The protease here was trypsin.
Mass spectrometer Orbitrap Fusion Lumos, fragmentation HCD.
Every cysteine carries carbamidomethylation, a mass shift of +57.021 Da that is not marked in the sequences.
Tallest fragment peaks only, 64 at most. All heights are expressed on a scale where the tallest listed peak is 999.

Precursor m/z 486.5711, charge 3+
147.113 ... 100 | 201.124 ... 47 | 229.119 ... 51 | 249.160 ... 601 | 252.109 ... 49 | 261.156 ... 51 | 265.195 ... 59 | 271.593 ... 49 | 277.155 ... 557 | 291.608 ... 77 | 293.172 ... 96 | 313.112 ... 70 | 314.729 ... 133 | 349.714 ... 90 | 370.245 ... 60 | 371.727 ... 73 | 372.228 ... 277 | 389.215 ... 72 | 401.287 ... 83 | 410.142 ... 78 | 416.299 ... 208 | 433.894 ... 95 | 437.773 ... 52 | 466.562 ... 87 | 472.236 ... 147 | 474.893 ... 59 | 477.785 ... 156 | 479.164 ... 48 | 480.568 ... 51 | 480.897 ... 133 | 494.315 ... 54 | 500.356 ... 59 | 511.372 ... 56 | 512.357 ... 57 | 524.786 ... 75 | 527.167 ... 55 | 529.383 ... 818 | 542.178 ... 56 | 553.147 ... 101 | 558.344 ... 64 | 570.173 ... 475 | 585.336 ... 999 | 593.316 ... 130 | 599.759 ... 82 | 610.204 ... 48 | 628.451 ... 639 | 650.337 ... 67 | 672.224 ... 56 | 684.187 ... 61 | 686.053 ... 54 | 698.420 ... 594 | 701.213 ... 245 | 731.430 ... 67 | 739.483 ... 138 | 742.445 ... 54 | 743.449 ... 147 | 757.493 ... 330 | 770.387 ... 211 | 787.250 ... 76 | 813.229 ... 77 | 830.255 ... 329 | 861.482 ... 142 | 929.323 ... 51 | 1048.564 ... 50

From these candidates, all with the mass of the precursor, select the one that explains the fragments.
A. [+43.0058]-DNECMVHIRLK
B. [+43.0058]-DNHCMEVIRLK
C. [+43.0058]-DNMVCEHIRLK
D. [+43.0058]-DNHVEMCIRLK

Answer: B
Compare the matched b and y ions: 8 for A, 17 for B, 8 for C and 11 for D.

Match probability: 85%
Explained peaks:
y1 147.113
int EV-CO 201.124
int EV 229.119
int NH 252.109
y4++ 265.195
y5++ 314.729
y6-H2O++ 370.245
b3 410.142
y3 416.299
y10+++ 433.894
parent-H2O+++ 480.568
parent-NH3+++ 480.897
y4-H2O 511.372
y4-NH3 512.357
y8++ 524.786
y4 529.383
a4 542.178
b4-NH3 553.147
b4 570.173
y9++ 593.316
b9++ 599.759
y5 628.451
y10++ 650.337
b5-NH3 684.187
b5 701.213
y6-H2O 739.483
y6 757.493
b6-NH3 813.229
b6 830.255
b7 929.323
y8 1048.564